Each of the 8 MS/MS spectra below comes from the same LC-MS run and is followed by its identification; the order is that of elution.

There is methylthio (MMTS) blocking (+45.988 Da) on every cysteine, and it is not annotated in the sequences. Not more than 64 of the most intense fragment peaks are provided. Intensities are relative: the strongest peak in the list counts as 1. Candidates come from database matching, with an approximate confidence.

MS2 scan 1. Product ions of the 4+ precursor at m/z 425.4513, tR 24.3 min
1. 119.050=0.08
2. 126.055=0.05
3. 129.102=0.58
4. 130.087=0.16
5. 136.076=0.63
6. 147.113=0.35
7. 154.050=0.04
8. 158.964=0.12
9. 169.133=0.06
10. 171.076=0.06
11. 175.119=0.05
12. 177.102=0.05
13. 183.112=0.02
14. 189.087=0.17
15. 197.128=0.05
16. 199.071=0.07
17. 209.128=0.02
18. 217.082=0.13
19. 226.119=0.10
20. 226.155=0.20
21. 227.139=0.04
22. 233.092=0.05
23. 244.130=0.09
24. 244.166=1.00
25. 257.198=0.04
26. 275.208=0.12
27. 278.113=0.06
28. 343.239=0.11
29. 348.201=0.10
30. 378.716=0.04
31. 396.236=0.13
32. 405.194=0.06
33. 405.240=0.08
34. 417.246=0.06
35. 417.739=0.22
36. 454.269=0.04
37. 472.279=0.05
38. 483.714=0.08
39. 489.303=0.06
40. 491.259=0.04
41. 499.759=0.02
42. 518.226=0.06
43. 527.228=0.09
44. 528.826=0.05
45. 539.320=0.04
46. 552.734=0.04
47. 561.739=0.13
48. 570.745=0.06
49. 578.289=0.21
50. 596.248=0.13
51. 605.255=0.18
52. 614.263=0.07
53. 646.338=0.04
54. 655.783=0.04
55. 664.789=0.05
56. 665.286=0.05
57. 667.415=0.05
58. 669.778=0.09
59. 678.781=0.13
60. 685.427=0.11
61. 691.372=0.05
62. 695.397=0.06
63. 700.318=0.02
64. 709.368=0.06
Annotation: y1+ = 147.113, y2+ = 244.166, y3+ = 343.239, y4+ = 472.279, y6+ = 646.338, y10++ = 578.289, b2+ = 278.113, b5+ = 700.318, b7++ = 483.714, b8++ = 527.228, b9++ = 570.745, b10++ = 614.263, b11++ = 678.781, b13+++ = 518.226, y1-H2O+ = 129.102, y1-NH3+ = 130.087, y2-H2O+ = 226.155, y2-NH3+ = 227.139, y4-H2O+ = 454.269, b9-H2O++ = 561.739, b10-H2O++ = 605.255, b11-H2O++ = 669.778, internal VP-CO = 169.133, internal ES-CO = 189.087, internal VP = 197.128, internal ES-H2O = 199.071, internal ES = 217.082, Imm-Y = 136.076
Peptide matches:
1. YNEHRHESSSEVPK | 99%
Chemical formula: C71H107N23O26; Mass error: +0.2 ppm; Protein match: Threonine dehydratase, mitochondrial (ILV1, P00927); Position in protein: 425-438

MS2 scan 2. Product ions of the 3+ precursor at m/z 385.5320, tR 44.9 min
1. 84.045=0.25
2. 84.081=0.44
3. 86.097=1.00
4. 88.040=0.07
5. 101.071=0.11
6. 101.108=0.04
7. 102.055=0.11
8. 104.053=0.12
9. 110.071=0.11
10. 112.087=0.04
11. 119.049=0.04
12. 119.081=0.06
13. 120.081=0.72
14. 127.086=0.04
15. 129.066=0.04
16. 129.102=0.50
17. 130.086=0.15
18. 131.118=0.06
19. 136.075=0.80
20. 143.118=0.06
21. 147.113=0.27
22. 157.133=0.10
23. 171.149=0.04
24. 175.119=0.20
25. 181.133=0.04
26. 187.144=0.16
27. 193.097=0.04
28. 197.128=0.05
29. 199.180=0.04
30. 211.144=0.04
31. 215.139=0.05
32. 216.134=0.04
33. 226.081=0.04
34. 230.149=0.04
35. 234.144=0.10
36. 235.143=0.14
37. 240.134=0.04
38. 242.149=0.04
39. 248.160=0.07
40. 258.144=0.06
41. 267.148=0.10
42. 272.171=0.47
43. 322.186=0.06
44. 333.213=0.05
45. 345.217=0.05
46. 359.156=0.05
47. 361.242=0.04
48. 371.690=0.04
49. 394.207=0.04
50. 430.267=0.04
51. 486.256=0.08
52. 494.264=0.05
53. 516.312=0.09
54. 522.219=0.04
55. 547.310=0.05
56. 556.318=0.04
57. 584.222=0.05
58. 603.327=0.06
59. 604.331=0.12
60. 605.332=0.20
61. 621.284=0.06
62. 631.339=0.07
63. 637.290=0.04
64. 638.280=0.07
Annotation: y1+ = 147.113, y4++ = 230.149, y5+ = 516.312, y6+ = 631.339, y1-H2O+ = 129.102, y1-NH3+ = 130.086, y3-NH3+ = 345.217, y7-NH3++ = 371.690, a2+ = 267.148, Imm-Q-NH3 = 84.045, Imm-K-NH3 = 84.081, Imm-D = 88.040, Imm-Q = 101.071, Imm-K = 101.108, Imm-F = 120.081
Peptide matches:
1. FFTQDGPSKK | 90%
Chemical formula: C53H79N13O16; Mass error: -2.3 ppm; Protein match: Antiviral helicase SKI2 (SKI2, P35207); Position in protein: 603-612

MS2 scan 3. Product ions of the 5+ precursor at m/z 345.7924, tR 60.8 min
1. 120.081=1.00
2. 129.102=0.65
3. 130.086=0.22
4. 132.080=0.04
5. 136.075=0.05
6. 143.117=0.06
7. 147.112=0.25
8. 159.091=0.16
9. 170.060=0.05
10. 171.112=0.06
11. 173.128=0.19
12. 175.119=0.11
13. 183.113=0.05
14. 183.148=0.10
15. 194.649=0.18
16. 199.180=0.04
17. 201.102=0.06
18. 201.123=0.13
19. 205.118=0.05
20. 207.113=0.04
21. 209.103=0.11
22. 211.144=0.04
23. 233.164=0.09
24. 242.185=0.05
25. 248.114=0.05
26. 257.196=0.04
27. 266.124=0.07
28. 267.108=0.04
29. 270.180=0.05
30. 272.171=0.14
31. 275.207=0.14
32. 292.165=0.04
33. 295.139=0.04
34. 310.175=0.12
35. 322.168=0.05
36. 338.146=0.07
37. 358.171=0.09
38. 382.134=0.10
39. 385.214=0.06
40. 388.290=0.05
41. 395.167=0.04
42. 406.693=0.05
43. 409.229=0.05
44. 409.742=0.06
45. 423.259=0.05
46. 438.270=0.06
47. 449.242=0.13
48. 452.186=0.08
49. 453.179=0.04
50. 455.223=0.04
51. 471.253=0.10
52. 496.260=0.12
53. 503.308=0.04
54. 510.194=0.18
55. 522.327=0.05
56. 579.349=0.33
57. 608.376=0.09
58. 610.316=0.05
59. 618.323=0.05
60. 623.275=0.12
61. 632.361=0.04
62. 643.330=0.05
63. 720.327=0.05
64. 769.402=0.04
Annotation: y1+ = 147.112, y2+ = 275.207, y3+ = 388.290, y3++ = 194.649, y5+ = 632.361, y6++ = 385.214, y8++ = 449.242, b5+ = 618.323, y1-H2O+ = 129.102, y1-NH3+ = 130.086, y2-H2O+ = 257.196, a2+ = 233.164, internal GAH = 266.124, internal AHE = 338.146, internal KND = 358.171, internal HED = 382.134, internal GAHE = 395.167, internal KNDP = 455.223, internal LKND = 471.253, Imm-F = 120.081
Peptide matches:
1. FLKNDPLGAHEDIKK | 99%
Chemical formula: C78H125N21O23; Mass error: -0.1 ppm; Protein match: Mitochondrial import receptor subunit TOM70 (TOM70, P07213); Position in protein: 341-355

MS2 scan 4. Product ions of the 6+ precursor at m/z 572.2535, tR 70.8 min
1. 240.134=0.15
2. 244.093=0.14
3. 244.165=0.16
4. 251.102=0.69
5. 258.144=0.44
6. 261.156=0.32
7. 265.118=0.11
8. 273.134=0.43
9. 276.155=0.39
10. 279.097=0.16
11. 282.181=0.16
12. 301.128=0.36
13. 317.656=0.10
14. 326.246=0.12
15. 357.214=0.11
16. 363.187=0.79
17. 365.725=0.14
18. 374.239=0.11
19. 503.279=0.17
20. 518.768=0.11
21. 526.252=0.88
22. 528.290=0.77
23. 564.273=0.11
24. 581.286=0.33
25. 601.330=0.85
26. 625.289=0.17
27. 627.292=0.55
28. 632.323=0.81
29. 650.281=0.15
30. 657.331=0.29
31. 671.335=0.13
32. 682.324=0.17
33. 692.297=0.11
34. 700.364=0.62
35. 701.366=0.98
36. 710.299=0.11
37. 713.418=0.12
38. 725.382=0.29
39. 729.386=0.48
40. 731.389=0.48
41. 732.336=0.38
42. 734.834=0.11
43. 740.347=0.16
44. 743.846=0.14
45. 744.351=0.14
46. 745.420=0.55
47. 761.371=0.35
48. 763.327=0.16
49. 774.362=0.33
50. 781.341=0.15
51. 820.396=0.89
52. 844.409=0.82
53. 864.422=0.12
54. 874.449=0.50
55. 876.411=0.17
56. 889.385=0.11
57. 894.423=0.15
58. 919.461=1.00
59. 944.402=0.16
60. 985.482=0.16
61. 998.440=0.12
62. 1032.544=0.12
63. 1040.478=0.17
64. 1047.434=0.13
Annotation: y2+ = 276.155, y3+ = 363.187, y4+ = 526.252, y5+ = 627.292, y6+ = 774.362, y7+ = 889.385, b2+ = 244.093, b6+ = 740.347, y2-H2O+ = 258.144
Peptide matches:
1. NEDQRPHDYSDM[Oxidation]DKFPRPSHADFTYSEK | 90%
Chemical formula: C147H210N42O52S; Mass error: -0.8 ppm; Protein match: Chorismate synthase ARO2 (ARO2, P28777); Position in protein: 85-112

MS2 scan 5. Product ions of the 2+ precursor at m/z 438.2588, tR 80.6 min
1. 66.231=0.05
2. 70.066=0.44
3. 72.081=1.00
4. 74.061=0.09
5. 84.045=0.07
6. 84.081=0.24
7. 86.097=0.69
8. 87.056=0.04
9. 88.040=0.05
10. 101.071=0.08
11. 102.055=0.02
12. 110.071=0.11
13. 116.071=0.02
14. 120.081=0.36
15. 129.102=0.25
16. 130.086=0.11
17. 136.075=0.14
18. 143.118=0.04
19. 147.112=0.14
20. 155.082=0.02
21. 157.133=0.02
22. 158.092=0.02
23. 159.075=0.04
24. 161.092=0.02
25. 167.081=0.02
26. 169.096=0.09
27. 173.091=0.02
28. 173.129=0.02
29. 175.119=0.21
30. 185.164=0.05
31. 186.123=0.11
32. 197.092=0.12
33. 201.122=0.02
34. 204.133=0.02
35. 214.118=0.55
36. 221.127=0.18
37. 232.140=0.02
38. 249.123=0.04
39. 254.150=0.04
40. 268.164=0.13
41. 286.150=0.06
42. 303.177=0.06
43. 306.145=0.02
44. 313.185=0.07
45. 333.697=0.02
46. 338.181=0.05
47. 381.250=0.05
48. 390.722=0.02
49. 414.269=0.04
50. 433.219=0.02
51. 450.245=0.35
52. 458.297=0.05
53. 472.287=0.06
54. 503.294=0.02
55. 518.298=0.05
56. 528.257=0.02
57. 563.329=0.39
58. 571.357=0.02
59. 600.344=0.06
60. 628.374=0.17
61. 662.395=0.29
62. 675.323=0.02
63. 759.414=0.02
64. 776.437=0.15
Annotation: y1+ = 175.119, y2+ = 303.177, y3+ = 450.245, y4+ = 563.329, y5+ = 662.395, y6+ = 776.437, b2+ = 214.118, b3+ = 313.185, y1-NH3+ = 158.092, y2-NH3+ = 286.150, y3-NH3+ = 433.219, y6-NH3+ = 759.414, b2-NH3+ = 197.092, a2+ = 186.123, Imm-V = 72.081, Imm-Q-NH3 = 84.045, Imm-L/I = 86.097, Imm-N = 87.056, Imm-Q = 101.071, Imm-F = 120.081
Peptide matches:
1. VNVLFQR | 99%
Chemical formula: C40H66N12O10; Mass error: +0.6 ppm; Protein match: Damage-control phosphatase YMR027W (YMR027W, Q04371); Position in protein: 117-123

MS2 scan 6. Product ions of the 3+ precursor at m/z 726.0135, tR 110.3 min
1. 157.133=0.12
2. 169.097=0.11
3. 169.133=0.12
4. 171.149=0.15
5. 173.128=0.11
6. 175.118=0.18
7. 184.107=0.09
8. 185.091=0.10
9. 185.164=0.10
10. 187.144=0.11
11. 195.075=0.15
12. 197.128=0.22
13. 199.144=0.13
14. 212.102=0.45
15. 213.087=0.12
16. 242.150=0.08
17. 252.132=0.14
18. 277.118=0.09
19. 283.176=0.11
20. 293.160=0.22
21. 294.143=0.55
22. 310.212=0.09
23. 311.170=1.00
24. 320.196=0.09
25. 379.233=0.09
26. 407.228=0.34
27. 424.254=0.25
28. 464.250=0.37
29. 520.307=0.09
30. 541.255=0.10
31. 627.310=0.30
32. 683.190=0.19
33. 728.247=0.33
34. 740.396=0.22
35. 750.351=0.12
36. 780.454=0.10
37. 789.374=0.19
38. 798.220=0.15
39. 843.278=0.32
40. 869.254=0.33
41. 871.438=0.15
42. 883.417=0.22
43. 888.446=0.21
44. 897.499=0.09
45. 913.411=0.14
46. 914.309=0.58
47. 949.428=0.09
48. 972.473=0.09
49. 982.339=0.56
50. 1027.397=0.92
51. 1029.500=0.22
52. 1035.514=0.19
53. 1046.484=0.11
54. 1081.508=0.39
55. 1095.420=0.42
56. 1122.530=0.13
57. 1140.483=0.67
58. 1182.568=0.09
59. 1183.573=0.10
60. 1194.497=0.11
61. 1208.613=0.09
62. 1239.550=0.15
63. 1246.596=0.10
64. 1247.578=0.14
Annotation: y3+ = 407.228, y4+ = 464.250, y5+ = 627.310, y6+ = 740.396, y7+ = 871.438, y8+ = 972.473, y9+ = 1029.500, b7+ = 883.417, b8+ = 1046.484, a2+ = 157.133, a3+ = 320.196
Peptide matches:
1. IAYKEDYYTGTMIYGPYK | 99%
Chemical formula: C103H146N20O30S; Mass error: -2.2 ppm; Protein match: Leucine--tRNA ligase, cytoplasmic (CDC60, P26637); Position in protein: 482-499

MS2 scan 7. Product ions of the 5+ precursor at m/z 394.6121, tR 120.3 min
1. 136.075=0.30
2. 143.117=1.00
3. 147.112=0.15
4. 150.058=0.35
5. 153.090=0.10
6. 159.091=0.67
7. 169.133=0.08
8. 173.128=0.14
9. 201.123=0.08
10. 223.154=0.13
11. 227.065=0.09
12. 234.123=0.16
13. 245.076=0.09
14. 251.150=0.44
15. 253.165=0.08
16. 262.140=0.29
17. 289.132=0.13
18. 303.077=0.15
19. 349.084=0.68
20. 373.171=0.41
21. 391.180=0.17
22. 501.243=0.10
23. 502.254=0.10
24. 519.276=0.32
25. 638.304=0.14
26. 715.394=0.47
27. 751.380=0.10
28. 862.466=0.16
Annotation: y1+ = 147.112, y2+ = 262.140, y3+ = 391.180, y4+ = 519.276, y6+ = 715.394, y7+ = 862.466, y3-H2O+ = 373.171, y4-NH3+ = 502.254, a2+ = 143.117, internal SL-CO = 173.128, internal SL = 201.123, internal LH-CO = 223.154, internal ED-H2O = 227.065, internal ED = 245.076, internal LH = 251.150, internal LHYS = 501.243, Imm-Y = 136.075, Imm-W = 159.091
Peptide matches:
1. GILHYSLHWFPVKEDK | 90%
Chemical formula: C95H137N23O23; Mass error: -0.8 ppm; Protein match: Tricalbin-3 (TCB3, Q03640); Position in protein: 607-622

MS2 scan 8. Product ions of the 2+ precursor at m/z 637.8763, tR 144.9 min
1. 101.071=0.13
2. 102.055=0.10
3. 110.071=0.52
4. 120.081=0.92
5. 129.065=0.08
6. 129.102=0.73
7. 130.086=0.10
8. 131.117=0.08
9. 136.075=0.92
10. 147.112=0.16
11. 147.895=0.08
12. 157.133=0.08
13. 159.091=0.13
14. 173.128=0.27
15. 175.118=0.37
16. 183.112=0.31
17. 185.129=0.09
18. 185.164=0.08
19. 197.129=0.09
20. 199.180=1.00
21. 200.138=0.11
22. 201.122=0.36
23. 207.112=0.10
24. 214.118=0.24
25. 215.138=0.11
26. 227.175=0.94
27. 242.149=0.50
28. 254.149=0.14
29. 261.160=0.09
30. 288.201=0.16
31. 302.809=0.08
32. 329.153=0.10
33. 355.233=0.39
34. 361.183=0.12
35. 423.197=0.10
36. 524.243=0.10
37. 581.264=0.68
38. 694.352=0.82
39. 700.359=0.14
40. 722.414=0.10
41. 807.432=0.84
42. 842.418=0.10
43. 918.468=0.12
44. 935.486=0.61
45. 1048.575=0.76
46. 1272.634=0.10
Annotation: y1+ = 175.118, y3+ = 361.183, y4+ = 524.243, y5+ = 581.264, y6+ = 694.352, y7+ = 807.432, y8+ = 935.486, y9+ = 1048.575, b2+ = 227.175, y8-NH3+ = 918.468, a2+ = 199.180, internal LQ = 242.149, internal LLQ = 355.233, Imm-Q = 101.071, Imm-E = 102.055, Imm-Y = 136.075
Peptide matches:
1. ILLQILGYGER | 99%
Chemical formula: C59H99N15O16; Mass error: -1.1 ppm; Protein match: TEL2-interacting protein 1 (TTI1, P36097); Position in protein: 850-860

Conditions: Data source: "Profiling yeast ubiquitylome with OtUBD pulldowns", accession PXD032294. This one is from Saccharomyces cerevisiae. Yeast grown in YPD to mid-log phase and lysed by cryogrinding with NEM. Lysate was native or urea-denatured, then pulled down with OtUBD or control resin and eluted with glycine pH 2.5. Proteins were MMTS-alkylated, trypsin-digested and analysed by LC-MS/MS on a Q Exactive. Experimental condition: material: whole cell lysate, affinity pulldown eluate; medium: YPD; time: mid-exponential phase. Digest: trypsin. The instrument was Q Exactive.